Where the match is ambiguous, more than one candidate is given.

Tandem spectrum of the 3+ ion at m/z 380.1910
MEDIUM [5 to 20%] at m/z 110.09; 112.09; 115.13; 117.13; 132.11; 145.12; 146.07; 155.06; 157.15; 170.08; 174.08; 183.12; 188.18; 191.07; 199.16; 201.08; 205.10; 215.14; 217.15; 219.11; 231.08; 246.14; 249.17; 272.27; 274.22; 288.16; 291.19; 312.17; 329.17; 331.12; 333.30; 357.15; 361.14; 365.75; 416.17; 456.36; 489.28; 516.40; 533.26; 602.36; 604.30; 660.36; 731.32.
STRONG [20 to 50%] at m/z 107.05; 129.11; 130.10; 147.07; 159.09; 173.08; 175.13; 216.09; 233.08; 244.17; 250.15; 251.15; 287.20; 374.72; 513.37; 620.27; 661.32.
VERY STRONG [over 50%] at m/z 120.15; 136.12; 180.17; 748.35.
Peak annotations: {"y1 +K": 147.07, "y2 +W": 333.30, "y3 +R": 489.28, "y4 +D": 604.30, "y5 +G": 661.32, "y5++": 331.12, "y6 +S": 748.35, "y6++": 374.72, "y1-H2O": 129.11, "y6-H2O++": 365.75, "a2 or y6+++": 250.15, "imm. Y": 136.12, "imm. W": 159.09}
Matches: {"NYLSGDRWK": "99%"}
PTMs: none | Monoisotopic mass: 1137.5567 Da | Explained intensity: 33% | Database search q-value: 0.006 | From protein: GST N-terminal domain-containing protein (AB1Y20_001968, A0AB34J7R3) | Taxon: Prymnesium parvum | Order not shown by the fragments: N1-L3

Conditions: Sample from Prymnesium parvum. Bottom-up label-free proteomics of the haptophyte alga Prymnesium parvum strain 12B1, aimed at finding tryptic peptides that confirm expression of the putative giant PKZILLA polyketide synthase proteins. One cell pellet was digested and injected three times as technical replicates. enzyme=trypsin. Tandem mass spectra were obtained on Orbitrap Fusion by means of HCD fragmentation. MS2 resolution: low (0.5 m/z tolerance).